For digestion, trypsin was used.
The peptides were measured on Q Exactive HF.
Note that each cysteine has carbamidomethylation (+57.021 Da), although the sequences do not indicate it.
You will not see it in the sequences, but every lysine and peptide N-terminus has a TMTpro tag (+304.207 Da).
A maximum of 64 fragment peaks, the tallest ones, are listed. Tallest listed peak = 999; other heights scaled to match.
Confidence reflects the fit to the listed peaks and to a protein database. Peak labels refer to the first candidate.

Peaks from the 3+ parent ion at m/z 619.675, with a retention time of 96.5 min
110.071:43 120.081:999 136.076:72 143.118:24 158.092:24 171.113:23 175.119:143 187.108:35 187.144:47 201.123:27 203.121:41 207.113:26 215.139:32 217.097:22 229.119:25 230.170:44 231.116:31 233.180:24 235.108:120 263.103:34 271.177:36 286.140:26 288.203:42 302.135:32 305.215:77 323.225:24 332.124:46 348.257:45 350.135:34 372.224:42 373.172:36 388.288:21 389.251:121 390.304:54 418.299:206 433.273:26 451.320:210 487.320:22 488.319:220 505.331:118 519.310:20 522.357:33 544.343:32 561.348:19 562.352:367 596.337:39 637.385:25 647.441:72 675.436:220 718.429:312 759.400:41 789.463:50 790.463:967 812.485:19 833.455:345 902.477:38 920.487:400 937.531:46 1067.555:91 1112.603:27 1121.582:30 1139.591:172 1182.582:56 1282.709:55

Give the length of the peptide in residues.
It has 14 residues.

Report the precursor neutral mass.
Subtract 1.00728 from the m/z and multiply the result by 3: 1856.003 Da.

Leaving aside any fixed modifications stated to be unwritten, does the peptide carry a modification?
The answer is no.

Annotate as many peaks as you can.
imm. F: 120.081
int. GL-28: 143.118
y1-17: 158.092
int. GL: 171.113
y1: 175.119
int. TI-28: 187.144
int. VT: 201.123
int. VM-28: 203.121
int. FS-28: 207.113
int. TI: 215.139
int. FS-18: 217.097
int. LD: 229.119
int. VM: 231.116
int. FS: 235.108
int. DF: 263.103
y2-17: 271.177
int. GLD: 286.140
y2: 288.203
int. SDV: 302.135
cleaved tag: 305.215
int. DFS-18: 332.124
int. DFS: 350.135
y3-17: 372.224
int. SGLD: 373.172
y3: 389.251
a1: 390.304
b1: 418.299
b2-18: 487.320
y4: 488.319
b2: 505.331
b3-18: 544.343
b3: 562.352
a4: 647.441
b4: 675.436
y6: 718.429
b5: 790.463
y7: 833.455
y8-18: 902.477
y8: 920.487
b6: 937.531
y9: 1067.555
b8-18: 1121.582
b8: 1139.591
y10: 1182.582

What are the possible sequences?
#1 ISGLDFSDVMVTIR | 0.99

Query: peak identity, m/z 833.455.
The peak at m/z 833.455 belongs to y7, i.e. the last 7 residues (DVMVTIR), charge 1+.

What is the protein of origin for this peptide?
Electrogenic aspartate/glutamate antiporter SLC25A12, mitochondrial (Slc25a12, F1LX07), residues 177 to 190 (not unique: other genes encoding it, 1).

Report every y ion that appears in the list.
y1, y2, y3, y4, y6, y7, y8, y9 and y10.